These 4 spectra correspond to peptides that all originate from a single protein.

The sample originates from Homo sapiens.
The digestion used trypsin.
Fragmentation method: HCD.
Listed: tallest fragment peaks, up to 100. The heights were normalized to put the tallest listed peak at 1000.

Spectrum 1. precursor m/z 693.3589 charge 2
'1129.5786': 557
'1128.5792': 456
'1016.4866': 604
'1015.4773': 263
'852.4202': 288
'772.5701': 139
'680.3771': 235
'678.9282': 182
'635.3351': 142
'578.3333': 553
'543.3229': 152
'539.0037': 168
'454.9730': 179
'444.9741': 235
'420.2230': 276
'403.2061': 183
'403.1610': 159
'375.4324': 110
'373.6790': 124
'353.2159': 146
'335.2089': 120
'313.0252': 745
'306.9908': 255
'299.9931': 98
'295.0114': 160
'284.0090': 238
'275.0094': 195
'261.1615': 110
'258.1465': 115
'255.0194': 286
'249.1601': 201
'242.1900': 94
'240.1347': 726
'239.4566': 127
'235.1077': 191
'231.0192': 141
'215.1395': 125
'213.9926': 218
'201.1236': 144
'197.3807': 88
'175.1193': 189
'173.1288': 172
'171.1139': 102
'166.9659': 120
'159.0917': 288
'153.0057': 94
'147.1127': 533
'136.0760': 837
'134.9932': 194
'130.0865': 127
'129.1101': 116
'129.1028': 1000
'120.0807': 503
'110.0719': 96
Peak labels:
ion	m/z
y1-H2O	129.1028
imm. Y	136.0760
b2-H2O	240.1347
y9 M+1	1129.5786
y1	147.1127
imm. F	120.0807
y9	1128.5792
imm. W	159.0917
y7	852.4202
y3	420.2230
y8	1015.4773
y5	680.3771
b3-H2O	353.2159
y1-NH3	130.0865
b2	258.1465
ID: EKLYGDFLSWK
Confidence in the match: very strong
Lower-ranked matches: none in contention

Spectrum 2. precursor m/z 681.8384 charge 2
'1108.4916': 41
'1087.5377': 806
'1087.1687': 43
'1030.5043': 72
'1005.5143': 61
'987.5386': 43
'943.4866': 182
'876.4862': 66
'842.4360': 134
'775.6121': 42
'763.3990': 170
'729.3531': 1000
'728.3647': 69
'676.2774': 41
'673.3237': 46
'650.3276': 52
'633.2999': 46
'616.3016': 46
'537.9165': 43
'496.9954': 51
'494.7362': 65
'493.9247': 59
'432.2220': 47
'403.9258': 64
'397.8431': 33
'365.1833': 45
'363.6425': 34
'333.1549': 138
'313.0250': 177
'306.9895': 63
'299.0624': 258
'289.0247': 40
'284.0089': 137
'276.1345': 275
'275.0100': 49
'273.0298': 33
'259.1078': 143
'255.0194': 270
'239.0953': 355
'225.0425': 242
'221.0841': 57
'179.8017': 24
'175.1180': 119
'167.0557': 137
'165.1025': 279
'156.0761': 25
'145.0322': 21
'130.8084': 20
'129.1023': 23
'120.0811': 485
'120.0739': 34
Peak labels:
ion	m/z
y7	729.3531
y11	1087.5377
imm. F	120.0811
b2	276.1345
y9	943.4866
b2-NH3	259.1078
b3	333.1549
y8	842.4360
y1	175.1180
y10	1030.5043
y4	432.2220
parent-NH3++	673.3237
b6-H2O	616.3016
y7++	365.1833
ID: FQGSTLPAEAAN[+0.9840]R
Confidence in the match: very strong
Lower-ranked matches: none in contention

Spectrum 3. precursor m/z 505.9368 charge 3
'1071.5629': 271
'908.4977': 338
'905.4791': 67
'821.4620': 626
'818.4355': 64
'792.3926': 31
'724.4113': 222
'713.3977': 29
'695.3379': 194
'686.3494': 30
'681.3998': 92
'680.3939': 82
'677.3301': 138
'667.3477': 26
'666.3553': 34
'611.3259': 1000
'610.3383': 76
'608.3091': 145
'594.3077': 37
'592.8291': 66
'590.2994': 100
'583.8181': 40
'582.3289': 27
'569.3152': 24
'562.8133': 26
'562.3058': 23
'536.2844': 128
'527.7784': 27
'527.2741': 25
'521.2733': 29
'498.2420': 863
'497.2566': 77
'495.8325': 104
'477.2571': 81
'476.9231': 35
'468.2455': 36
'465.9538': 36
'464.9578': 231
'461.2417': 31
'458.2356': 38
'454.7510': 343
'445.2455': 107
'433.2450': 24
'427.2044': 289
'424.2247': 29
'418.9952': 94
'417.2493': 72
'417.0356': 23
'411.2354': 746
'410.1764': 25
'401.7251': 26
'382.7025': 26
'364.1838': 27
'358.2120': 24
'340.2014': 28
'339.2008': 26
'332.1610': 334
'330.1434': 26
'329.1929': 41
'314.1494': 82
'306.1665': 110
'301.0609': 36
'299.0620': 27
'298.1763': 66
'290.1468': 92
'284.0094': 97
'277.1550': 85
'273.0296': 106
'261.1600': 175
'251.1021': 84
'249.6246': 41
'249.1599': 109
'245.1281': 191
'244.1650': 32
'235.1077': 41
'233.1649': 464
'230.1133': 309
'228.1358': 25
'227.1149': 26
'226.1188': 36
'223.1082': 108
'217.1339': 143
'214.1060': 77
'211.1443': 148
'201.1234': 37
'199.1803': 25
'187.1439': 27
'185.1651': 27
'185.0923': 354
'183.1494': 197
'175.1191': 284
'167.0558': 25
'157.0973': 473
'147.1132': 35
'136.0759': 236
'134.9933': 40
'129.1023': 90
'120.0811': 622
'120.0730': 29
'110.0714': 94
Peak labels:
ion	m/z
y5	611.3259
y4	498.2420
y7++	411.2354
y7	821.4620
imm. F	120.0811
a2	157.0973
int FI-CO	233.1649
b2	185.0923
y8++	454.7510
y8	908.4977
b3	332.1610
y3	427.2044
y1	175.1191
y9	1071.5629
imm. Y	136.0759
y6	724.4113
int PI-CO	183.1494
b6	695.3379
int PF	245.1281
int FI	261.1600
int PI	211.1443
b5	608.3091
int PF-CO	217.1339
b6-H2O	677.3301
y9++	536.2844
y5++	306.1665
int IY-CO	249.1599
int YS-CO	223.1082
b4	445.2455
b5-H2O	590.2994
imm. H	110.0714
y2	290.1468
int IY	277.1550
int YS	251.1021
b3-H2O	314.1494
y3++	214.1060
a4	417.2493
b8	905.4791
int SPI	298.1763
y10++	592.8291
y4++	249.6246
y10-H2O++	583.8181
y12+++	476.9231
y11++	666.3553
int IYSP	461.2417
b7	792.3926
int FIY	424.2247
int PFIY	521.2733
int IYS	364.1838
y9-H2O++ M+1	527.7784
a6	667.3477
y3-NH3	410.1764
y9-H2O++	527.2741
int PFI	358.2120
ID: SPFIYSPIIAHN[+0.9840]R
Confidence in the match: very strong
Lower-ranked matches: none in contention

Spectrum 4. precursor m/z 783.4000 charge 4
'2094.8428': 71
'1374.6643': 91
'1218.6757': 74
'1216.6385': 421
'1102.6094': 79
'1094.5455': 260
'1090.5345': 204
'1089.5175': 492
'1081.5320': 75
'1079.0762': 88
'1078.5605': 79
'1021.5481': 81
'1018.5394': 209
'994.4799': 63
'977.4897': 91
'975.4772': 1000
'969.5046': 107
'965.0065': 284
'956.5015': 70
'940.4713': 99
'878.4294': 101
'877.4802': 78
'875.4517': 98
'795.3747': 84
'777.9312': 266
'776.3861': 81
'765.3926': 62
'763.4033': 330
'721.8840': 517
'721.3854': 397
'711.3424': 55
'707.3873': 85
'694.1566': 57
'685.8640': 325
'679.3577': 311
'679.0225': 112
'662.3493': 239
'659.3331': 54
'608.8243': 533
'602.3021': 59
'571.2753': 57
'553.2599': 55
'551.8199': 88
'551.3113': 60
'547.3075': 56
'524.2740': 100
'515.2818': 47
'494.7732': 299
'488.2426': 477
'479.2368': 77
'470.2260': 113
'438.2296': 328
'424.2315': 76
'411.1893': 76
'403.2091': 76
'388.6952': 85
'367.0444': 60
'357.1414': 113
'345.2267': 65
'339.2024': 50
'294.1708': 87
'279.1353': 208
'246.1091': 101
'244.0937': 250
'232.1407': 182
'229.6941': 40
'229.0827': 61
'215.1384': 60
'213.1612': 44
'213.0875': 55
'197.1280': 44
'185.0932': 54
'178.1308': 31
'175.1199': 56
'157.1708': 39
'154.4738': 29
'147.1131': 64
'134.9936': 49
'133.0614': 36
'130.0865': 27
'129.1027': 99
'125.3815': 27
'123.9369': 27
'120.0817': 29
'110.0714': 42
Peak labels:
ion	m/z
y9	975.4772
b11++	608.8243
b14++ M+1	721.8840
y10	1089.5175
y9++	488.2426
b11	1216.6385
b14++	721.3854
y7	763.4033
b8++	438.2296
b13++	685.8640
b9++	494.7732
b19++	965.0065
b15++	777.9312
y6	662.3493
y2	232.1407
y8	878.4294
b8	875.4517
y13	1374.6643
b2	294.1708
b7++	388.6952
b20++	1021.5481
b7	776.3861
b21++	1078.5605
y9-H2O++	479.2368
y3	345.2267
b10++	551.3113
int LT	215.1384
y1	175.1199
int DP	213.0875
int DP-CO	185.0932
int PGAL	339.2024
int LT-H2O	197.1280
int VL	213.1612
imm. H	110.0714
ID: HRPGAQEVLIDPGALTTN[+0.9840]GINPDTSTEIGR
Confidence in the match: very strong
Lower-ranked matches: none in contention

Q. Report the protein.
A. Trafficking protein particle complex subunit 9 (TRAPPC9, Q96Q05).

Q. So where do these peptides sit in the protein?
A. FQGSTLPAEAANR (271-283), HRPGAQEVLIDPGALTTNGINPDTSTEIGR (284-313), SPFIYSPIIAHNR (569-581), EKLYGDFLSWK (760-770).

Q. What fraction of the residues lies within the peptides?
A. Covered residues: 67/1148 (6%).